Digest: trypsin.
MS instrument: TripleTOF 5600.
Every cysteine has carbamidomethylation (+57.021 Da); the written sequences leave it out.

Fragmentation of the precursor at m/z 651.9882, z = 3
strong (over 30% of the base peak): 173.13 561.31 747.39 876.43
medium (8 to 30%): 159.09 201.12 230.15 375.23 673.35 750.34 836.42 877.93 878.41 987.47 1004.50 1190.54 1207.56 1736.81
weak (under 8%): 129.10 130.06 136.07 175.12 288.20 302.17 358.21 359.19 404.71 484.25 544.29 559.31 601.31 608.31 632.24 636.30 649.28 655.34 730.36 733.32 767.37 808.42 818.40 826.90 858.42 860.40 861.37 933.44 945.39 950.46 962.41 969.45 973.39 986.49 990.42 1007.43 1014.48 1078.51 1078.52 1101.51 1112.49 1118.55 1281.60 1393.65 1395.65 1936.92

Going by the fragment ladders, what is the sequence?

Taking the precursor at m/z 651.9882 with its charge of 3+, we get a neutral mass of 1952.943 Da.

y ladder, read from the C-terminal end, beginning with water plus a proton (19.018):
y1 175.12: +156.10 = R
y2 288.20: +113.08 = L/I
y3 375.23: +87.03 = S
y4 561.31: +186.08 = W
y5 747.39: +186.08 = W
y6 876.43: +129.04 = E
y7 1004.50: +128.07 = Q
y8 1118.55: +114.05 = N
y9 1281.60: +163.05 = Y
y10 1395.65: +114.05 = N
The whole peptide (MH+) lies 558.30 above the last y ion, matching an unresolved gap

b series, read from the N-terminus, starting from a proton (1.007):
b2 201.12: +200.11 = a gap (could be L/I + S, or T + V, in either order)
b3 302.17: +101.05 = T
b5 559.31: +257.14 = a gap (could be E + K, or R + T, in either order)
b6 673.35: +114.04 = N
b7 836.42: +163.07 = Y
b8 950.46: +114.04 = N
b9 1078.51: +128.05 = Q
b10 1207.56: +129.05 = E
b11 1393.65: +186.09 = W

Together the steps give {200.11}T{257.14}NYNQEWWSLR, with each open stretch written as its mass. I and L are not distinguished.

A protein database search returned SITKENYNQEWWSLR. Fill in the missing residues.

SI weighs 200.116, for the gap of 200.11.
KE weighs 257.138, for the gap of 257.14.
Total: 1952.938 Da calculated, 1952.943 Da from the precursor.

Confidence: near certain, 99%
Fragment assignments: Y immonium 136.07, W immonium 159.09, a2 173.13, y1 175.12, b2 201.12, internal-TK 230.15, y2 288.20, b3 302.17, y3-NH3 358.21, internal-TKE 359.19, y3 375.23, y4-NH3 544.29, b5 559.31, y4 561.31, b6-H2O 655.34, b6 673.35, y5-NH3 730.36, y5 747.39, a7 808.42, b7-H2O 818.40, y12^2 826.90, b7 836.42, y6-H2O 858.42, y6 876.43, b8-NH3 933.44, b8 950.46, y7-H2O 986.49, y7-NH3 987.47, y7 1004.50, b9 1078.51, y8-NH3 1101.51, y8 1118.55, b10-NH3 1190.54, b10 1207.56, y9 1281.60, b11 1393.65, y10 1395.65, y13-NH3 1736.81